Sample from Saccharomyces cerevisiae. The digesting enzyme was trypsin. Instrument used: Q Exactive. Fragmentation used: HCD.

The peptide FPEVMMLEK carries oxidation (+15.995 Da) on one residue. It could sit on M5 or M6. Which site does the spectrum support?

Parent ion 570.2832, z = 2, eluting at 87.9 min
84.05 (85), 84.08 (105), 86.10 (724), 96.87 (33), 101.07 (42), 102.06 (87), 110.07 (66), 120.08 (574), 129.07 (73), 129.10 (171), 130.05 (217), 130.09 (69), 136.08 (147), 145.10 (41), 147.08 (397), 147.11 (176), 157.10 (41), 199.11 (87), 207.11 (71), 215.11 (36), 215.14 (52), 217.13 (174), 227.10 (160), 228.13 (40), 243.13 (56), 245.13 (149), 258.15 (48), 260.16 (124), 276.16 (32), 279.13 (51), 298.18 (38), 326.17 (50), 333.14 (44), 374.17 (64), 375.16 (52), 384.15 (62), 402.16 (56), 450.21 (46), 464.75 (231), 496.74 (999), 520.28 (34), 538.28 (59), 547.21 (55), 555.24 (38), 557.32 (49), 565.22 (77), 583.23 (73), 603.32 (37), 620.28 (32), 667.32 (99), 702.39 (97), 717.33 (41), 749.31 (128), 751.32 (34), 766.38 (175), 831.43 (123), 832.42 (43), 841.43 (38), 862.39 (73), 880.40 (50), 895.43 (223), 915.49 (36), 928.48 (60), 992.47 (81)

M5 fits y4 at 520.28 and b5 at 620.28; the alternative, M6, fails to. M5 carries the modification: FPEVM[+15.9949]MLEK.

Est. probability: 85%
Peak assignments: 84.05 -> E-18 immonium; 84.08 -> K-17 immonium; 86.10 -> L/I immonium; 102.06 -> E immonium; 120.08 -> F immonium; 129.10 -> y1-18; 130.09 -> y1-17; 147.11 -> y1; 199.11 -> int. PE-28; 215.14 -> int. LE-28; 217.13 -> a2; 227.10 -> int. PE; 243.13 -> int. LE; 245.13 -> b2; 258.15 -> y2-18; 276.16 -> y2; 326.17 -> int. PEV; 374.17 -> b3; 464.75 -> y8-64^2; 496.74 -> y8^2; 520.28 -> y4; 538.28 -> parent-64^2; 603.32 -> y5-64; 620.28 -> b5; 667.32 -> y5; 702.39 -> y6-64; 717.33 -> int. PEVM[+15.9949]ML; 751.32 -> b6; 766.38 -> y6; 831.43 -> y7-64; 895.43 -> y7; 928.48 -> y8-64; 992.47 -> y8